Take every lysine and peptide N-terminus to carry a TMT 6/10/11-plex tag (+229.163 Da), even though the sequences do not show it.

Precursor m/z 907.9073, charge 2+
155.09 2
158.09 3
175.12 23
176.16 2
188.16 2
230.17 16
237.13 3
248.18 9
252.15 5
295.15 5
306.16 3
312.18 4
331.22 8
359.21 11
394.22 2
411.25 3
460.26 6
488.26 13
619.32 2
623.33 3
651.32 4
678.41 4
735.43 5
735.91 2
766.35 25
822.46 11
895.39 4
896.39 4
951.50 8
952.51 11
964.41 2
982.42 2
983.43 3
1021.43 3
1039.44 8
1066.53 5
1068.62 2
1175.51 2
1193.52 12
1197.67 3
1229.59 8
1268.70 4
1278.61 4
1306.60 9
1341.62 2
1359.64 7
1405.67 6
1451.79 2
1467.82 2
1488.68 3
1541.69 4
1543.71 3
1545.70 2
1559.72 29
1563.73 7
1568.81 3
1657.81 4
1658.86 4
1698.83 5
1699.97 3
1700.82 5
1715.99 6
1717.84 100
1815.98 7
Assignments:
m/z 230.17: tag ion
m/z 331.22: a1+
m/z 359.21: b1+
m/z 460.26: a2+
m/z 488.26: b2+
m/z 623.33: a3+
m/z 651.32: b3+
m/z 766.35: b4+
m/z 895.39: b5+
m/z 896.39: b5+ iso1
m/z 964.41: b6-H2O+
m/z 982.42: b6+
m/z 983.43: b6+ iso1
m/z 1021.43: b7-H2O+
m/z 1039.44: b7+
m/z 1175.51: b9-H2O+
m/z 1193.52: b9+
m/z 1278.61: a10+
m/z 1306.60: b10+
Candidate sequences:
#1 EEYDESGPGIEYPT (90%)
Modified residues: only the fixed ones; Formula: C77[13C]4H116N15[15N]O31; Calculated mass: 1813.8097 Da; Peptide ends: one end was not made by the enzyme

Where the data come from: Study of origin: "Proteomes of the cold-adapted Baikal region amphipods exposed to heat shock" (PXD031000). Sample conditions: organism: Eulimnogammarus verrucosus; material: whole body; mixed conditions: heat shock (24.6 °C, 24 h), control 6 °C before and after exposition, pooled reference. Proteins were subjected to digestion with trypsin. Instrument | Q Exactive. Fragments with a clear isotope pattern were recalculated as singly charged ions.